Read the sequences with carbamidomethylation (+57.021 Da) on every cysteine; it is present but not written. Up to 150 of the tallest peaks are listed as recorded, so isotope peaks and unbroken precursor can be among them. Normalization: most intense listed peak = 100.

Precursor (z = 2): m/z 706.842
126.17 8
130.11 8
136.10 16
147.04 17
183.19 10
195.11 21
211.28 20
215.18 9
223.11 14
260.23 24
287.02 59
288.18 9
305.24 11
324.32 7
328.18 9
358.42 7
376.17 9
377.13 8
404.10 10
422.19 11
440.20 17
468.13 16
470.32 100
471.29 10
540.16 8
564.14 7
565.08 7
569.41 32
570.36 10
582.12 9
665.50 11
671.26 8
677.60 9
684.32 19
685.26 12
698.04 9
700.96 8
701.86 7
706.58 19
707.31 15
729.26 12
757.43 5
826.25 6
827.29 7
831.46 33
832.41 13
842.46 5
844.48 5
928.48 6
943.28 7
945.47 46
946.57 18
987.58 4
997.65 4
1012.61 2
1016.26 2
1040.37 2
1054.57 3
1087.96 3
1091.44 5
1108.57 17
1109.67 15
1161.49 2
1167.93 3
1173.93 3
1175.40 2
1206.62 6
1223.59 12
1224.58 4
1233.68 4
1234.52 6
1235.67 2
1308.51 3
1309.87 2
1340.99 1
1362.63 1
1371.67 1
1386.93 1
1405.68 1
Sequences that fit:
1. [Acetyl]-M[Oxidation]DYNFDVPIIK (confidence 0.85)
Modified residues: acetylation on the N-terminus and oxidation on M1; Theoretical neutral mass: 1411.6694 Da; Intensity explained: 63%; Measured neutral mass: 1411.669 Da; Order not fixed by the main ion series: none
Annotated peaks: 147.04 (y1) | 260.23 (y2) | 470.32 (y4) | 569.41 (y5) | 684.32 (y6) | 831.46 (y7) | 945.47 (y8) | 1108.57 (y9) | 1223.59 (y10) | 305.24 (b2) | 468.13 (b3) | 582.12 (b4) | 729.26 (b5) | 943.28 (b7) | 1040.37 (b8) | 130.11 (y1-NH3) | 928.48 (y8-NH3) | 1206.62 (y10-NH3) | 287.02 (b2-H2O) | 564.14 (b4-H2O) | 826.25 (b6-H2O) | 827.29 (b6-NH3) | 440.20 (a3) | 698.04 (precursor-H2O++) | 136.10 (immonium Y) | 471.29 (y4 13C) | 570.36 (y5 13C) | 832.41 (y7 13C) | 946.57 (y8 13C) | 1109.67 (y9 13C) | 1224.58 (y10 13C)

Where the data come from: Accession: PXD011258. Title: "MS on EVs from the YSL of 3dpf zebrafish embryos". The material is from Danio rerio. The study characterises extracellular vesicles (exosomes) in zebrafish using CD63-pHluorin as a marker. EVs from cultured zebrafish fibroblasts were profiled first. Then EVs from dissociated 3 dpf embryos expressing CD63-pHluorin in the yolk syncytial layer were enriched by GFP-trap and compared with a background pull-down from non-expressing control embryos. Experimental condition: material: extracellular vesicles. The sample was digested using trypsin. Fragment spectra were generated by HCD and measured on LTQ Orbitrap. Fragment masses are of low resolution, good to about 0.5 m/z.